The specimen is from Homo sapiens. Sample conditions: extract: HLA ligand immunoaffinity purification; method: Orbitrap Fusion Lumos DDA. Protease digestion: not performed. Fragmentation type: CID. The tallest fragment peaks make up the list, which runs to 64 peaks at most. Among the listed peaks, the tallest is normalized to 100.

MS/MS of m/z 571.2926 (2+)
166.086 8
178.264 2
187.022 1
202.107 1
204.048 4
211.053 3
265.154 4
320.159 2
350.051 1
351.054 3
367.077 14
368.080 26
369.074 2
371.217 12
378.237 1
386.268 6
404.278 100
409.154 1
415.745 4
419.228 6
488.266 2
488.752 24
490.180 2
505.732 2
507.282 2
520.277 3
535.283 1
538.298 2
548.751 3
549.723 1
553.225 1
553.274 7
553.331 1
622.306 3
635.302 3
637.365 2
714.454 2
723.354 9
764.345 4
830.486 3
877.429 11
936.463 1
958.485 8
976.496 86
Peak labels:
166.086	y1 +F
265.154	y2 +V
378.237	y3 +L
507.282	y4 +E
622.306	y5 +D
723.354	y6 +T
320.159	b3 +TFA
419.228	b4 +V
520.277	b5 +T
635.302	b6 +D
764.345	b7 +E
877.429	b8 +L
976.496	b9 +V
958.485	b9-H2O
Peptide candidates:
1. TFAVTDELVF (confidence 0.99)
PTMs: none
Chemical formula: C54H80N10O17
Calculated monoisotopic mass: 1140.5703 Da
Mass error: +0.3 ppm
Matched intensity: 39%
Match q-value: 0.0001
Species: Homo sapiens